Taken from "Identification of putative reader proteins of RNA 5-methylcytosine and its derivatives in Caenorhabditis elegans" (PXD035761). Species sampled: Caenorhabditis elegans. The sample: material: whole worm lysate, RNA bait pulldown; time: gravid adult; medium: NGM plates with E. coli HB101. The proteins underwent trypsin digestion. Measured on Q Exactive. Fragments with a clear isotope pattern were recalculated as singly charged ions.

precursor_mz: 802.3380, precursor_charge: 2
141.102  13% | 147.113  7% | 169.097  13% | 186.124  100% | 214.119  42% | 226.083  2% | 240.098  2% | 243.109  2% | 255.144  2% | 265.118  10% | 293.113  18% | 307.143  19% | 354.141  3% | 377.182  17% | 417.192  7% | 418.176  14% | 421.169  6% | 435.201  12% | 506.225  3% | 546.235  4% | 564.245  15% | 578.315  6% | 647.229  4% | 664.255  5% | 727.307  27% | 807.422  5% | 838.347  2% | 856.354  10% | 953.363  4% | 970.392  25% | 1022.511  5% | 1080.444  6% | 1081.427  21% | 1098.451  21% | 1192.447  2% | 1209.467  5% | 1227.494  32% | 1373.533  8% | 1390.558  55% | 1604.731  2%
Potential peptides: {"NVYEQNEYEQC[Carbamidomethyl]K": "99%"}
Modified residues: carbamidomethylation on C11; Theoretical neutral mass: 1602.6620 Da; Mass error: -0.4 ppm; Explained intensity: 88%; Bonds covered: 10 of 11; Cleavage: one end was not made by the enzyme
Fragment matches:
147.11 → y1
186.12 → a2
214.12 → b2
243.11 → internal QN
265.12 → internal YE-CO
293.11 → internal YE
307.14 → y2
377.18 → b3
417.19 → y3-H2O
418.18 → y3-NH3
421.17 → internal YEQ
435.20 → y3
506.23 → b4
546.24 → y4-H2O
564.25 → y4
727.31 → y5
838.35 → y6-H2O
856.35 → y6
953.36 → y7-NH3
970.39 → y7
1080.44 → y8-H2O
1081.43 → y8-NH3
1098.45 → y8
1227.49 → y9
1373.53 → y10-NH3
1390.56 → y10